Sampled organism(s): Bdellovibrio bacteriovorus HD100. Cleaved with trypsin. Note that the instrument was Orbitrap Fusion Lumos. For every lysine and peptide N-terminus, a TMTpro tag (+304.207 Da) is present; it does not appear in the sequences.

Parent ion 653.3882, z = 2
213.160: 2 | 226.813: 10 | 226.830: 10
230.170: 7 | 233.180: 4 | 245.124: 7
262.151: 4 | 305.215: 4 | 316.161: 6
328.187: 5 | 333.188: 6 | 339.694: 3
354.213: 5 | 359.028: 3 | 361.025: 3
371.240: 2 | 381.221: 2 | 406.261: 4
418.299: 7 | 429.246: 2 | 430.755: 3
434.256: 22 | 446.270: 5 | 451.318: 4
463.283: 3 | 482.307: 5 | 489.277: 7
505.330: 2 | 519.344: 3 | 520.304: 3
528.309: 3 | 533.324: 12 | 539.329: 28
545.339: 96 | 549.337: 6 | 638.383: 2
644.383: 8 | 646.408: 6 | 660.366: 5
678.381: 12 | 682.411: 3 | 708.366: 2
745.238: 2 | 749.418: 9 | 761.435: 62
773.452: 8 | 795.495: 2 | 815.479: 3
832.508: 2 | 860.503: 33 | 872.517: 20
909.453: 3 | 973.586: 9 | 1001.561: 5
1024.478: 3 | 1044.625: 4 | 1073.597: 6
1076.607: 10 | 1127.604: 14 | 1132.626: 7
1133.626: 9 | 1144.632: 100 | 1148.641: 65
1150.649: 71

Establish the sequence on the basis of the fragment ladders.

At charge 2+, a precursor m/z of 653.3882 gives a neutral mass of 1304.762 Da.

y fragments, read from the C-terminus, starting with one water and one proton (19.018):
y2 262.151: +243.133 = a gap (could be R + S, in either order)
y3 333.188: +71.037 = A
y4 446.270: +113.082 = L/I
y5 545.339: +99.069 = V
y6 660.366: +115.027 = D
y7 773.452: +113.086 = L/I
y8 872.517: +99.065 = V
Going from the last y ion to the whole peptide (MH+): 433.25 = E with the terminal +304.21

Reading from the N-terminal end, the b series starts at a proton (1.007):
b1 434.256: +433.249 = E with the terminal +304.21
b2 533.324: +99.068 = V
b3 646.408: +113.084 = L/I
b4 761.435: +115.027 = D
b5 860.503: +99.068 = V
b6 973.586: +113.083 = L/I
b7 1044.625: +71.039 = A
Between the last b ion and the whole peptide (MH+ - H2O): 243.13 = a gap (could be R + S, in either order)

So far the sequence reads EVLDVLA[gap 243.133], with masses in place of the unread parts. L stands for leucine or isoleucine, which have the same mass.

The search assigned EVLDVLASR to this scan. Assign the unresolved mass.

SR weighs 243.133, for the gap of 243.133.
The whole peptide comes to 1304.762 Da, against 1304.762 measured.

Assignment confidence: 99%
Fragment assignments: 213.16 = int(VL) | 245.12 = y2-NH3 | 262.15 = y2 | 305.22 = whole tag | 316.16 = y3-NH3 | 328.19 = int(VLD) | 333.19 = y3 | 406.26 = a1 | 429.25 = y4-NH3 | 434.26 = b1 | 446.27 = y4 | 505.33 = a2 | 528.31 = y5-NH3 | 533.32 = b2 | 545.34 = y5 | 644.38 = parent-H2O(2+) | 646.41 = b3 | 660.37 = y6 | 761.44 = b4 | 773.45 = y7 | 832.51 = a5 | 860.50 = b5 | 872.52 = y8 | 973.59 = b6 | 1044.63 = b7